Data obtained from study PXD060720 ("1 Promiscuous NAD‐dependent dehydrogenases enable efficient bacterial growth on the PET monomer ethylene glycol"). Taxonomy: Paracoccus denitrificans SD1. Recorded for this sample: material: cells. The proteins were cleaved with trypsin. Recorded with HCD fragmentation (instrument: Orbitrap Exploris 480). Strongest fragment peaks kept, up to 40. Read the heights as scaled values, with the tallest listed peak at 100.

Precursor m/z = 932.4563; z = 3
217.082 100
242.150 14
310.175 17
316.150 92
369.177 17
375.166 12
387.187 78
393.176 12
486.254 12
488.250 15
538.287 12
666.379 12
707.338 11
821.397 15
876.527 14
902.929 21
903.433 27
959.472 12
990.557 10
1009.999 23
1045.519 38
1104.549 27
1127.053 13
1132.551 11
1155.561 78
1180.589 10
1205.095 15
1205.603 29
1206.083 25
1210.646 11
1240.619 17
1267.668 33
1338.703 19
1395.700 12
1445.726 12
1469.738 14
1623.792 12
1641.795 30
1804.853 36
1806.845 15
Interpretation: SEVAVGYATIYGDMAGGYNPIKDLYK (confidence 0.99)
Modified residues: none
Calculated monoisotopic mass: 2794.3524 Da
Precursor error: -1.9 ppm
Backbone bonds with an ion: 19 of 25
Protein match: Glutamine-dependent NAD(+) synthetase (nadE, A1B0C1)
Location: 405-430
Neutral mass: 2794.347 Da
Order not shown by the fragments: S1-E2, G12-D13, G17-Y18, P20-I21, D23-L24, Y25-K26
Ion assignments: 217.082 (b2), 310.175 (y2), 316.150 (b3), 369.177 (b4-H2O), 375.166 (int. YNP), 387.187 (b4), 393.176 (int. GYAT), 486.254 (b5), 488.250 (int. YNPI), 538.287 (y4), 666.379 (y5), 821.397 (y15++), 876.527 (y7), 902.929 (y16++), 903.433 (y16++ iso1), 959.472 (y17++), 990.557 (y8), 1009.999 (y18++), 1045.519 (y19++), 1127.053 (y20++), 1155.561 (y21++), 1205.095 (y22++), 1205.603 (y22++ iso1), 1210.646 (y10), 1240.619 (y23++), 1267.668 (y11), 1338.703 (y12), 1469.738 (y13), 1623.792 (y15-H2O), 1641.795 (y15), 1804.853 (y16)